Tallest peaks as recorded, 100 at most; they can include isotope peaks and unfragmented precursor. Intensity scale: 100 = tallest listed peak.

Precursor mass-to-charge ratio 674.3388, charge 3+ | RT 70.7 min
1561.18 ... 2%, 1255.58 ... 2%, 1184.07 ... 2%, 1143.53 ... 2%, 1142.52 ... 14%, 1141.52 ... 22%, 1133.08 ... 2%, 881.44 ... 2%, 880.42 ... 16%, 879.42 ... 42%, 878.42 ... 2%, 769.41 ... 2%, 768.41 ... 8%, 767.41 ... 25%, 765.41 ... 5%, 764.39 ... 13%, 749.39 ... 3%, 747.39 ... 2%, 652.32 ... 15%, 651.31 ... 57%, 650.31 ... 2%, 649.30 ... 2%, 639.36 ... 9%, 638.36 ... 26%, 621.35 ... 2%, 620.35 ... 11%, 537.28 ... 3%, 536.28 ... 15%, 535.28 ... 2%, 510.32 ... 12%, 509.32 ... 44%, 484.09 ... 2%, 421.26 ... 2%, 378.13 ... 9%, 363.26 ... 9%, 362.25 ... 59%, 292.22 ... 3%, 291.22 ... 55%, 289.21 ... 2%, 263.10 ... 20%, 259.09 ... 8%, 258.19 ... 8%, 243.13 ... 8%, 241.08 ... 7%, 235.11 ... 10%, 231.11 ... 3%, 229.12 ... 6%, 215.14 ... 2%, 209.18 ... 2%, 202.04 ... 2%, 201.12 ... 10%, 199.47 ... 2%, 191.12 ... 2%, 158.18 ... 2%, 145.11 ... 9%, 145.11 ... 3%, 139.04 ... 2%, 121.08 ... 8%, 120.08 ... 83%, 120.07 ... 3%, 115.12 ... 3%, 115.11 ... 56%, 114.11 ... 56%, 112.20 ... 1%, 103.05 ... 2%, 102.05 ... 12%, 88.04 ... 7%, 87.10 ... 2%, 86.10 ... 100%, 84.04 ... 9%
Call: [+144.1021]-LYDDIDFDIEEFAK[+144.1021]
Probability: 0.99
Other possibilities: none in contention
Modifications: an iTRAQ 4-plex tag on the N-terminus and an iTRAQ 4-plex tag on K14
Formula: C88[13C]6H137N17[15N]2O30
Theoretical neutral mass: 2019.9921 Da
Explained intensity: 94%
Cleavages seen: 12 of 13
Precursor neutral mass: 2019.995 Da
What each peak is:
86.10	L/I immonium
120.08	F immonium
362.25	y2+
651.31	b4+
115.11	reporter ion
114.11	reporter ion
291.22	y1+
509.32	y3+
879.42	b6+
638.36	y4+
767.41	y5+
1141.52	b8+
263.10	DF internal
880.42	b6+ iso1
652.32	b4+ iso1
536.28	b3+
1142.52	b8+ iso1
764.39	b5+
510.32	y3+ iso1
102.05	E immonium
620.35	y4-H2O+
201.12	DI-CO internal
235.11	DF-CO internal
363.26	y2+ iso1
84.04	E-H2O immonium
639.36	y4+ iso1
378.13	DFD internal
258.19	b1+
768.41	y5+ iso1
243.13	IE internal
259.09	EE internal
121.08	F immonium iso1
88.04	D immonium
241.08	EE-H2O internal
229.12	DI internal
292.22	y1+ iso1
537.28	b3+ iso1
115.12	reporter ion
749.39	y5-H2O+
421.26	b2+
621.35	y4-H2O+ iso1
215.14	IE-CO internal
1143.53	b8+ iso2
87.10	L/I immonium iso1
769.41	y5+ iso2

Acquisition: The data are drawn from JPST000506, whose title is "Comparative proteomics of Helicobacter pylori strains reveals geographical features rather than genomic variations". Conditions of this sample: organism: Helicobacter pylori. Cleavage enzyme: trypsin.